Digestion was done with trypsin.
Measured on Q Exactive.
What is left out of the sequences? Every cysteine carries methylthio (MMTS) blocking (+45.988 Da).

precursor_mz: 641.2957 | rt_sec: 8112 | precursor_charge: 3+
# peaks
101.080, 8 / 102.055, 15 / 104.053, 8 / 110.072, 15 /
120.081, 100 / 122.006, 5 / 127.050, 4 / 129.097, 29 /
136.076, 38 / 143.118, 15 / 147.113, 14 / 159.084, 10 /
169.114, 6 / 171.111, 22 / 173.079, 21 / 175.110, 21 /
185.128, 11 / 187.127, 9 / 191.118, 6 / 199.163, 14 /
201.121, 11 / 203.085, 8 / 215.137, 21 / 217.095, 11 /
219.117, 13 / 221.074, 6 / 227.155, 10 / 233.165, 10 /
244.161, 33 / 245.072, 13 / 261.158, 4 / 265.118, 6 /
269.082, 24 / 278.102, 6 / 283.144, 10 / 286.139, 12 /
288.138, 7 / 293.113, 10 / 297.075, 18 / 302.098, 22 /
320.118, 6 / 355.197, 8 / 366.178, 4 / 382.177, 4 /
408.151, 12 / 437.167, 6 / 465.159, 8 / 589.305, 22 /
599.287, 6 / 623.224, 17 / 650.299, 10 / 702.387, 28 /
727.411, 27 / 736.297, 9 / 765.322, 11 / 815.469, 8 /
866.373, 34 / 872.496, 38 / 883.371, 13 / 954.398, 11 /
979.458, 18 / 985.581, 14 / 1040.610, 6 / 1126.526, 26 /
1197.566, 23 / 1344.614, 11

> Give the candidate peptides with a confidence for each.
IGDEYFAFITDCKEPK
Estimated probability: 99%

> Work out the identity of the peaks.
- y1, 147.11
- y2, 244.16
- y5, 650.30
- y6, 765.32
- y7, 866.37
- y8, 979.46
- y9, 1126.53
- y10, 1197.57
- y10++, 599.29
- y11, 1344.61
- b2, 171.11
- b3, 286.14
- y3-H2O, 355.20
- a2, 143.12
- int(GDE), 302.10
- int(FAF), 366.18
- int(YFA), 382.18
- int(GDEY), 465.16
- imm. E, 102.06
- imm. F, 120.08
- imm. Y, 136.08

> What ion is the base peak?
m/z 120.081 corresponds to imm. F, i.e. the immonium ion of phenylalanine.

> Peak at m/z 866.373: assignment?
m/z 866.373 is labelled y7, which refers to the last 7 residues (TDCKEPK), charge 1+.